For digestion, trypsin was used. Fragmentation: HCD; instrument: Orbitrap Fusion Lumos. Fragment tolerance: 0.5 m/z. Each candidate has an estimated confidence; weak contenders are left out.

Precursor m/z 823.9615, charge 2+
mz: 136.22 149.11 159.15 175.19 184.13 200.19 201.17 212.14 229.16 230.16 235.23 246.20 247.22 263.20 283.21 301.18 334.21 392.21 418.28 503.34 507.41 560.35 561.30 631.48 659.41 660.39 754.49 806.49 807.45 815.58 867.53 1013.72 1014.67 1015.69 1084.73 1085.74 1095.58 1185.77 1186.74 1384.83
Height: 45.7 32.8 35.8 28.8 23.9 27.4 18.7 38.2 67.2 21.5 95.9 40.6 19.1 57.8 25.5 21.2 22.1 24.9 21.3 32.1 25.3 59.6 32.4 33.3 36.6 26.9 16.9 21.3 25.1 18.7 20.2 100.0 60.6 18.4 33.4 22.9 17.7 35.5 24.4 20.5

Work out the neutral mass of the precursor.
1645.908 Da, where the mass equals 2 times (m/z − 1.00728).

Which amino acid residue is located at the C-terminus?
K (lysine).

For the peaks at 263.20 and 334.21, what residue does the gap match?
The separation is 71.01, consistent with alanine (A) at residue mass 71.04.

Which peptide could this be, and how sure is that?
YVAQTAPTAIKDQLK, 99%

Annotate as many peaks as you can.
y4	503.34
y5	631.48
y7	815.58
y9	1013.72
y9^2	507.41
y10	1084.73
y11	1185.77
y13	1384.83
b2	263.20
b3	334.21
a2	235.23
y9 M+1	1014.67
y10 M+1	1085.74
y11 M+1	1186.74

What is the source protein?
Transmembrane protein (Tb03.48K5.720, Q582P1), residues 328 to 342.

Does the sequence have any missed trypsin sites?
1 found, after K11.

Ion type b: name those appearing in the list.
b2 and b3.

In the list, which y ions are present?
y4, y5, y7, y9, y10, y11 and y13.